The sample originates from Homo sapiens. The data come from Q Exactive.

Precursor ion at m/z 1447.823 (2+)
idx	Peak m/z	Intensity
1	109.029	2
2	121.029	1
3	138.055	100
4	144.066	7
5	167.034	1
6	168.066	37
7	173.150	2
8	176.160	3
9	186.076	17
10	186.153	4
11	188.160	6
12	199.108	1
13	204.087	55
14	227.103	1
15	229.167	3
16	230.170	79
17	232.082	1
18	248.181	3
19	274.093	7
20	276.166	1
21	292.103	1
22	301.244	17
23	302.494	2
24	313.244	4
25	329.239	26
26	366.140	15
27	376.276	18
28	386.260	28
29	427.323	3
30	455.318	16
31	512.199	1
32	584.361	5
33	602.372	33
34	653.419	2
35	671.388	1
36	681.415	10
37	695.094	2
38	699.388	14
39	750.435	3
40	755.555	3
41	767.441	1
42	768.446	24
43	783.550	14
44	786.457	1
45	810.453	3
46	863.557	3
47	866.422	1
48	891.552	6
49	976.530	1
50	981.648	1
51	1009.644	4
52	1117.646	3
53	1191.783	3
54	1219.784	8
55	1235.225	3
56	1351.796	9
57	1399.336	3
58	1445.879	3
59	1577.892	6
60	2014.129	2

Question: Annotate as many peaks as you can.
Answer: 230.170 is whole tag, 301.244 is a1+, 329.239 is b1+, 376.276 is y1+, 584.361 is y3-H2O+, 602.372 is y3+, 671.388 is y4-H3PO4+, 681.415 is int. PK[TMT6plex]PE, 755.555 is a3+, 768.446 is y5-H3PO4+, 783.550 is b3+, 810.453 is int. PEPK[TMT6plex]E, 866.422 is y5+, 891.552 is int. PK[TMT6plex]PEPI, 981.648 is a5+, 1009.644 is b5+, 1191.783 is a7+, 1219.784 is b7+, 1351.796 is y8-H3PO4+, 1445.879 is b9+, 1577.892 is y10-H3PO4+, 2014.129 is y14-H3PO4+

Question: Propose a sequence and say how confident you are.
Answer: [TMT6plex]-VPK[TMT6plex]PEPIPEPK[TMT6plex]EPS[Phospho]PEK[TMT6plex] (0.99)